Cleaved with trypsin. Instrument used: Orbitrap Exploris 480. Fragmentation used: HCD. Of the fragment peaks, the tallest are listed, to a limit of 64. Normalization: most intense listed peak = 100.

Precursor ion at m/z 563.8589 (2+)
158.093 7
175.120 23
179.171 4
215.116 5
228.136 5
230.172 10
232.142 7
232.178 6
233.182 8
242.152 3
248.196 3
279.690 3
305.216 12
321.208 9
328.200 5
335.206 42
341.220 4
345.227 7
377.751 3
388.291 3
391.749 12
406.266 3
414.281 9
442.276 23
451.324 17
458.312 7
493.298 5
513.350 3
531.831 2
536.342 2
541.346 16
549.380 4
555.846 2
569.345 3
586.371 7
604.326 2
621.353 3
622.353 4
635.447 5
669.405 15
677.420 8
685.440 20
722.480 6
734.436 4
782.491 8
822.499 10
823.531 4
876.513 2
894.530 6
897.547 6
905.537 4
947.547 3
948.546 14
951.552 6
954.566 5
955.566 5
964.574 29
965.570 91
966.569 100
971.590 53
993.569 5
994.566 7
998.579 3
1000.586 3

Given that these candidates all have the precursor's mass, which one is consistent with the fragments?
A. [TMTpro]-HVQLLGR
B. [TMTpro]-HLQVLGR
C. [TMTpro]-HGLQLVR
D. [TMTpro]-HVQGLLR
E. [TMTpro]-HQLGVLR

A = [TMTpro]-HVQLLGR. Matched b and y ions: 11 for A, 7 for B, 3 for C, 7 for D and 3 for E.

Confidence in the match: very high
Peak annotations: 158.093: y1-NH3, 175.120: y1, 215.116: y2-NH3, 232.142: y2, 305.216: intact tag, 328.200: y3-NH3, 341.220: internal VQL, 345.227: y3, 391.749: b4(2+), 414.281: a1, 442.276: b1, 458.312: y4, 513.350: a2, 541.346: b2, 569.345: y5-NH3, 586.371: y5, 669.405: b3, 685.440: y6, 782.491: b4